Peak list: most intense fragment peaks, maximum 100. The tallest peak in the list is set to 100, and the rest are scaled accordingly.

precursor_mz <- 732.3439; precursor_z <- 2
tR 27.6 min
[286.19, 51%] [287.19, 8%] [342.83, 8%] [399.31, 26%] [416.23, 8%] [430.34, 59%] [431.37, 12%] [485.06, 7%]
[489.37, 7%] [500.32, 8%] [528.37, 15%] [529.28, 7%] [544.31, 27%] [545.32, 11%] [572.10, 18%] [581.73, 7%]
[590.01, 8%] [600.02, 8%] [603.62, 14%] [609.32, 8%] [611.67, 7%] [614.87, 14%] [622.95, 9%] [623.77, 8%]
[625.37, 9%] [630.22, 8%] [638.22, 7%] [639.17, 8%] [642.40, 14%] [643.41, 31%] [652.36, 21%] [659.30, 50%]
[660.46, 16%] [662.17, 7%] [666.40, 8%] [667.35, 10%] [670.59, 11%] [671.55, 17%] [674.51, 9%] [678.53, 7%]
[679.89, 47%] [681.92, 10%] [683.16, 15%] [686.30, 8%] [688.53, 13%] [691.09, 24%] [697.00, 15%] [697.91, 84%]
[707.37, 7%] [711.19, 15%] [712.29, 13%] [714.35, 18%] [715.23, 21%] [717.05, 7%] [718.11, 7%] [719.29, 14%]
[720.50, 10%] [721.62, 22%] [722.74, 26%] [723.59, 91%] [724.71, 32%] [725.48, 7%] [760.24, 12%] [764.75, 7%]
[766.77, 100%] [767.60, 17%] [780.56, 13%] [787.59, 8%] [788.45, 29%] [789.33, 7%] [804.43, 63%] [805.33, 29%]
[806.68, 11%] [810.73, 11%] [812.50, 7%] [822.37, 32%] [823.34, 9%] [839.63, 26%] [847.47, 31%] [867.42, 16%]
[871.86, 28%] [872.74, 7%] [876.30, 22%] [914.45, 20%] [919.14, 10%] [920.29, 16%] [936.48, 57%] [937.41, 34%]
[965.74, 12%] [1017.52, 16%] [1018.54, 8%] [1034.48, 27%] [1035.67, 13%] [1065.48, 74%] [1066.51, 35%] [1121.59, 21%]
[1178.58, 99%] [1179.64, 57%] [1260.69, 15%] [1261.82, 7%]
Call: VWIENYDNPEGK
Conf.: near certain, 99%
Formula: C66H94N16O22
Calculated monoisotopic mass: 1462.6729 Da
Precursor error: +0.3 ppm
Intensity explained: 44%
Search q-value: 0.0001
Precursor neutral mass: 1462.673 Da
Peak assignments:
430.34: y4
544.31: y5
659.30: y6
822.37: y7
936.48: y8
1065.48: y9
1178.58: y10
590.01: y10 2+
286.19: b2
399.31: b3
528.37: b4
642.40: b5
1034.48: b8
1260.69: b10
625.37: b5-NH3
788.45: b6-NH3
1017.52: b8-NH3
500.32: a4
723.59: parent-H2O 2+
431.37: y4 iso1
545.32: y5 iso1
660.46: y6 iso1
789.33: b6-NH3 iso1
823.34: y7 iso1
937.41: y8 iso1
1018.54: b8-NH3 iso1
1035.67: b8 iso1
1066.51: y9 iso1
1179.64: y10 iso1
1261.82: b10 iso1

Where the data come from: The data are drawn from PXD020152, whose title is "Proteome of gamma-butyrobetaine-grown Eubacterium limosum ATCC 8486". Taxonomy: Eubacterium limosum. Conditions of this sample: strain: ATCC 8486; genome: CP019962.1; material: cells; treatment: gamma-butyrobetaine as growth substrate; dose: 50 mM; medium: defined anaerobic low salt medium. The digesting enzyme was trypsin. Tandem mass spectra were obtained on Orbitrap Fusion. Fragment m/z values are accurate only to about 0.5.